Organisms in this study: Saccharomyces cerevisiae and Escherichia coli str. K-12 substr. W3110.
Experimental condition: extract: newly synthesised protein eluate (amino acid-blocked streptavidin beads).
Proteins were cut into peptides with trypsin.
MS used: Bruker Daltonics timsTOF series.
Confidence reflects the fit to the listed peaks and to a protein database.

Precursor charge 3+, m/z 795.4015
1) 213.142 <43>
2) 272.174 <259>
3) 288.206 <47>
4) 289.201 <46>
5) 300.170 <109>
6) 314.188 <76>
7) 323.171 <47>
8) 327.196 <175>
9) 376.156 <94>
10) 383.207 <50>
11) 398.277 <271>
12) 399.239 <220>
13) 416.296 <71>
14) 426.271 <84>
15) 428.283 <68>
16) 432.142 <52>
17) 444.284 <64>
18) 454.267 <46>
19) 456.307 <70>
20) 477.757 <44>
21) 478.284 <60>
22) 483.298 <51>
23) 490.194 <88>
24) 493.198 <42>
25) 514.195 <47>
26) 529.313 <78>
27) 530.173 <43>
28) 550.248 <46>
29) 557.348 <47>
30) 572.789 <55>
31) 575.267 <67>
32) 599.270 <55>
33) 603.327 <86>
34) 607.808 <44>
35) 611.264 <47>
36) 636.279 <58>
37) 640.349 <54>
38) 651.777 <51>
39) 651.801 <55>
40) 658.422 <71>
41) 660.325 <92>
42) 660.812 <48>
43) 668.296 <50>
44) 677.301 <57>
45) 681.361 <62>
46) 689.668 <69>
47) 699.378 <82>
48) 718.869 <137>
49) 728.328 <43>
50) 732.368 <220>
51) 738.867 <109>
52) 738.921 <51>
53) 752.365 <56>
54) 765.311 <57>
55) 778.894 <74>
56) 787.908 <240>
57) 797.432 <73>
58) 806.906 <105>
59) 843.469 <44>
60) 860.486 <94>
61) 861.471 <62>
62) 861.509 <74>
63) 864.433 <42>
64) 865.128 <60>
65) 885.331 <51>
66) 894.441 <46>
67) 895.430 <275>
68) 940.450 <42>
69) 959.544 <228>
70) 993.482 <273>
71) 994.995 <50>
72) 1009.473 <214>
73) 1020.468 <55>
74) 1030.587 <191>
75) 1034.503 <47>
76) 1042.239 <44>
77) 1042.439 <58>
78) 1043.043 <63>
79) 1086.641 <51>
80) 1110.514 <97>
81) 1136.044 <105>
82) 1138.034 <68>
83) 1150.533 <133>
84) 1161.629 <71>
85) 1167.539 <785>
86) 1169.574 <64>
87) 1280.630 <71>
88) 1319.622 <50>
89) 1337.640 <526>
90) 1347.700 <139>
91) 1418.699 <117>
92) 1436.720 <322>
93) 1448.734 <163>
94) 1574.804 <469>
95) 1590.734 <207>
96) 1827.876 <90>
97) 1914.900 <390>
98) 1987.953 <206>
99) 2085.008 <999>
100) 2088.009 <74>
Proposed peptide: LWVASTDYTGEMAVSDEILKR - 99%
Modifications: none | Formula: C105H166N26O35S | Theoretical neutral mass: 2383.1730 Da | Intensity explained: 30% | Bond coverage: 13 of 20 | From protein: Isoleucine--tRNA ligase (ileS, Q8XA49) | Position in protein: 627-647 | Species: Escherichia coli | Stretches of unproven order: T6-Y8, G10-E11, S15-D16, E17-I18, L19-R21
Annotation: 272.174 (a2), 300.170 (b2), 399.239 (b3), 416.296 (y3), 640.349 (b6-H2O), 658.422 (y5), 843.469 (y7-NH3), 860.486 (y7), 959.544 (y8), 993.482 (y18^2), 1030.587 (y9), 1034.503 (y19-NH3^2), 1136.044 (y20^2), 1161.629 (y10), 1347.700 (y12), 1448.734 (y13), 1827.876 (y16), 1914.900 (y17), 2085.008 (y19)